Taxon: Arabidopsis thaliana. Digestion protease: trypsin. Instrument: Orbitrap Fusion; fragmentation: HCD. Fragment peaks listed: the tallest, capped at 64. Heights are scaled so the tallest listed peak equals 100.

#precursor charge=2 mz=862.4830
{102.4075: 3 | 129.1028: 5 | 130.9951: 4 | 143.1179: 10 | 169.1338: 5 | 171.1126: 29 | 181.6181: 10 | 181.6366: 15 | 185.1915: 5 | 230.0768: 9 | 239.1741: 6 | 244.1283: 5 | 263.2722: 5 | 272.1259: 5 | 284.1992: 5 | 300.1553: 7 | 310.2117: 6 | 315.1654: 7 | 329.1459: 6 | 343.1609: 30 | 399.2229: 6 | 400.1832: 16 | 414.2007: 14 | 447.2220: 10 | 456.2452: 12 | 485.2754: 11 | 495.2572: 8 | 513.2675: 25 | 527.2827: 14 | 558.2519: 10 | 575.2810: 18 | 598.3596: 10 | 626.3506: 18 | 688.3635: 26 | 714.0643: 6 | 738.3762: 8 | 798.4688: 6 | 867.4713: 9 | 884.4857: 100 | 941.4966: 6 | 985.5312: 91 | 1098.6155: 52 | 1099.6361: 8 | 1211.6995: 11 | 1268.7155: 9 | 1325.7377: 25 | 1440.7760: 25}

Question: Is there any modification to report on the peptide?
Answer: Negative.

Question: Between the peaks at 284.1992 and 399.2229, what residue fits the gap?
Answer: The spacing comes out at 115.0237. That corresponds to aspartate (D), residue mass 115.0269.

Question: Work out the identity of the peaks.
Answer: 884.4857 y8, 985.5312 y9, 1098.6155 y10, 343.1609 internal IDGG, 171.1126 b2, 688.3635 y6, 513.2675 b6, 1440.7760 y14, 1325.7377 y13, 575.2810 y5, 626.3506 b7, 456.2452 b5, 1211.6995 y11, 485.2754 a6, 598.3596 a7, 558.2519 y5-17, 143.1179 a2, 447.2220 y4, 230.0768 internal DGG, 1268.7155 y12, 495.2572 b6-18, 300.1553 internal AID, 315.1654 y3-18, 310.2117 internal PVL, 399.2229 b4, 284.1992 b3, 244.1283 y2-18, 129.1028 y1-18

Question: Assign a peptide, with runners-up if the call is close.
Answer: VAIDGGLITPVLQNADK (99%)